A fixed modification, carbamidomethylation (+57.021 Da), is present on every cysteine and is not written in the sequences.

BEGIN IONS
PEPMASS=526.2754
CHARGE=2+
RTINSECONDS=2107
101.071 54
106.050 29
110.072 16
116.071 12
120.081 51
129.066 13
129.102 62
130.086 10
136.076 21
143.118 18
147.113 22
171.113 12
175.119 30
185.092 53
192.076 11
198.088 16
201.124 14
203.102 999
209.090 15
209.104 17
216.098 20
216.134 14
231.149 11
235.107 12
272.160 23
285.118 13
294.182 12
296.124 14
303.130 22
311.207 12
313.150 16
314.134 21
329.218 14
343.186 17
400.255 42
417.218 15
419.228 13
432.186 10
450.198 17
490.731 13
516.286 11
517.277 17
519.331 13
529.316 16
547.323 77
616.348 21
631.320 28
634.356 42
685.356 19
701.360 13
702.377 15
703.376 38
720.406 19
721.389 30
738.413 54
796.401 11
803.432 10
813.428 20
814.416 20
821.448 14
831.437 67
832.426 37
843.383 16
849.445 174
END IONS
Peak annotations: {"y1": 106.050, "y2": 203.102, "b2": 216.134, "b3": 329.218, "b4": 400.255, "b5": 547.323, "b6": 634.356, "b7": 721.389, "b8": 849.445, "y2-H2O": 185.092, "y3-H2O": 313.150, "y3-NH3": 314.134, "b3-H2O": 311.207, "b5-H2O": 529.316, "b6-H2O": 616.348, "b7-H2O": 703.376, "b8-H2O": 831.437, "b8-NH3": 832.426, "a5": 519.331, "a8": 821.448, "SQ-H2O internal": 198.088, "SL internal": 201.124, "SQ internal": 216.098, "FS internal": 235.107, "SLA internal": 272.160, "SSQ-H2O internal": 285.118, "SSQ internal": 303.130, "SLAF internal": 419.228, "FSSQ internal": 450.198, "immonium Q": 101.071, "immonium F": 120.081}
Match: KSLAFSSQPS - 99%
Modifications: none | Monoisotopic mass: 1050.5346 Da | Matched intensity: 77% | Bond coverage: 8 of 9 | Observed mass: 1050.536 Da

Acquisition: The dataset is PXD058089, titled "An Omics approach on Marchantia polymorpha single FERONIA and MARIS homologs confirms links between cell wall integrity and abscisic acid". The sample derives from Marchantia polymorpha. Experimental condition: run type: fraction series; material: thallus with rhizoids; pooled conditions: Tak-1, Tak-2, Mpfer-1, Mpmri-1; extract: strong cation exchange fractionation; fraction: SCX fraction 7. Protein cleavage by trypsin. The fragmentation method was HCD, and the measurements were made on Q Exactive Plus.